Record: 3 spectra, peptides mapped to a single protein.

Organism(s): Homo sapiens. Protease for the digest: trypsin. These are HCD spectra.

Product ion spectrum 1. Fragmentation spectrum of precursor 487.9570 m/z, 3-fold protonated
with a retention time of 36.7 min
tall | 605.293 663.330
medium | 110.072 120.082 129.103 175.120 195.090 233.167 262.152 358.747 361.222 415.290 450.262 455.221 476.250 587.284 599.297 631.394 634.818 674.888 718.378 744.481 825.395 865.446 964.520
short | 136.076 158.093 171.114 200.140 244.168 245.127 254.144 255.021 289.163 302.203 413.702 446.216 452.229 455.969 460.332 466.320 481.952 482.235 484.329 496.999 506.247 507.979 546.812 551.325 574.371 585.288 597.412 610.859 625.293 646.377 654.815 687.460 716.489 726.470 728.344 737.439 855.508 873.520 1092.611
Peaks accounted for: 175.12 y_1 +R, 262.15 y_2 +S, 361.22 y_3 +V, 476.25 y_4 +D, 605.29 y_5 +E, 718.38 y_6 +I, 865.45 y_7 +F, 964.52 y_8 +V, 1092.61 y_9 +K, 546.81 y_9++, 610.86 y_10++ +K, 646.38 y_11++ +A, 674.89 y_12++ +G, 450.26 y_12+++, 171.11 b_2 +LG, 597.41 b_6, 744.48 b_7 +F, 551.33 b_10++ +IED, 158.09 y_1-NH3, 245.13 y_2-NH3, 587.28 y_5-H2O, 726.47 b_7-H2O, 716.49 a_7, 481.95 parent-H2O+++, 200.14 internal-AK, 120.08 immonium F
Putative peptide: LGAKKVFIEDVSR, confident

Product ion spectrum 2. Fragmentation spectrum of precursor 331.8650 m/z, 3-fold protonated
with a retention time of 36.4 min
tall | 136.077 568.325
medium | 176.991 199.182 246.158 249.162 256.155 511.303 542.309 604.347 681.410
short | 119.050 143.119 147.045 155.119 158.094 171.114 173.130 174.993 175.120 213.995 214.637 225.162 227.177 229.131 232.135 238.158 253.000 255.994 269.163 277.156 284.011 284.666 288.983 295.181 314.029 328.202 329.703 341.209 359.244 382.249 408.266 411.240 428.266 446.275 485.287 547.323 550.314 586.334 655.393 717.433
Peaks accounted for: 175.12 y_1 +R, 246.16 y_2 +A, 359.24 y_3 +L, 446.28 y_4 +S, 547.32 y_5 +T, 604.35 y_6 +G, 717.43 y_7 +L, 277.16 b_2 +YL, 158.09 y_1-NH3, 229.13 y_2-NH3, 428.27 y_4-H2O, 214.64 y_4-H2O++, 586.33 y_6-H2O, 249.16 a_2, 143.12 internal-LG-CO, 171.11 internal-LG, 199.18 internal-LL-CO, 227.18 internal-LL, 136.08 immonium Y
Putative peptide: YLLGTSLAR, confident

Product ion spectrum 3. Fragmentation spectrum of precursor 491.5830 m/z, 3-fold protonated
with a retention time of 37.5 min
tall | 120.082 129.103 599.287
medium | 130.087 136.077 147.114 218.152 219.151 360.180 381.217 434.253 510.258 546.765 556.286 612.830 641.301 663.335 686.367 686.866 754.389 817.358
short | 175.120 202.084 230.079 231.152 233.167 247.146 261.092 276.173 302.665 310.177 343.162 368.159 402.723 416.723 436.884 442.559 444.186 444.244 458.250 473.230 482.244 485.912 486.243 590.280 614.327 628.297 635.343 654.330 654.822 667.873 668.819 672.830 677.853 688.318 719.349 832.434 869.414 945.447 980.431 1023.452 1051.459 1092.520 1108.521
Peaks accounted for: 147.11 y_1 +K, 218.15 y_2 +A, 381.22 y_3 +Y, 510.26 y_4 +E, 641.30 y_5 +M, 754.39 y_6 +L, 869.41 y_7 +D, 599.29 y_10++ +GRN[Deamidated], 663.34 y_11++ +K, 442.56 y_11+++, 276.17 b_2 +FK, 302.67 b_5++ +GRN[Deamidated], 719.35 b_6 +D, 360.18 b_6++, 832.43 b_7 +L, 416.72 b_7++, 482.24 b_8++ +M, 1092.52 b_9 +E, 546.77 b_9++, 628.30 b_10++ +Y, 129.10 y_1-H2O, 130.09 y_1-NH3, 590.28 y_10-H2O++, 654.33 y_11-H2O++, 654.82 y_11-NH3++, 261.09 internal-ME, 444.19 internal-GRN[Deamidated]D, 120.08 immonium F, 136.08 immonium Y
Putative peptide: FKGRN[Deamidated]DLMEYAK, confident

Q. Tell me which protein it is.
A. Argininosuccinate synthase (ASS1, P00966).

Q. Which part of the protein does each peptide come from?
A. LGAKKVFIEDVSR (54-66), YLLGTSLAR (87-95), FKGRNDLMEYAK (154-165).

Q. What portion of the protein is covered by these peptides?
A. The peptides include 34 of the 412 residues of the protein (8%).